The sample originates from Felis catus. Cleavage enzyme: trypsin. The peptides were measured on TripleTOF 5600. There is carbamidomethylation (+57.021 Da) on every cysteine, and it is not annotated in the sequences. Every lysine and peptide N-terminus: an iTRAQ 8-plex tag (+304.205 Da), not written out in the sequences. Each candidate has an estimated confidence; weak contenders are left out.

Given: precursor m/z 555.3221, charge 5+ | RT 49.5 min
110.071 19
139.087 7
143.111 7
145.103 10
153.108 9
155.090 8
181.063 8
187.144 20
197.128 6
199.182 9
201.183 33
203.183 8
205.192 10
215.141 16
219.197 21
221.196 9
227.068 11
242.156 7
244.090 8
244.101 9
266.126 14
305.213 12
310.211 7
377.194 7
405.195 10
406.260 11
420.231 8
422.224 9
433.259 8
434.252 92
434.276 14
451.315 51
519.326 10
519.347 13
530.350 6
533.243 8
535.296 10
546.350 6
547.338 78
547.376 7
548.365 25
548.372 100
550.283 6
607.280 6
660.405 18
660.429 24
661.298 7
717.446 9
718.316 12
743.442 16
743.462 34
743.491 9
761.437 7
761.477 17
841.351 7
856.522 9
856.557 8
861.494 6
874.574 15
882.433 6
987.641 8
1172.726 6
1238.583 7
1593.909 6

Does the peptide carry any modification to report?
No.

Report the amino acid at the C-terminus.
Lysine, i.e. K.

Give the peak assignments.
110.071 immonium H, 266.126 int(HQ), 305.213 whole tag, 406.260 a1, 434.252 b1, 451.315 y1, 519.347 a2, 547.338 b2, 548.372 y2, 660.429 b3, 743.462 b4-H2O, 761.477 b4, 856.557 b5-H2O, 861.494 b14++, 987.641 b6, 1172.726 b8, 1593.909 b12

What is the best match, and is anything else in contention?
{"EILTLLQGVHQGAGFQDIPK": "99%"}

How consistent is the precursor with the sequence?
m/z (calc) = 555.3232; error = -1.9 ppm.

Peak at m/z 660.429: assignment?
You are looking at b3 at m/z 660.429, which corresponds to the first 3 residues (EIL), charge 1+.

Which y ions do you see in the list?
y1 and y2.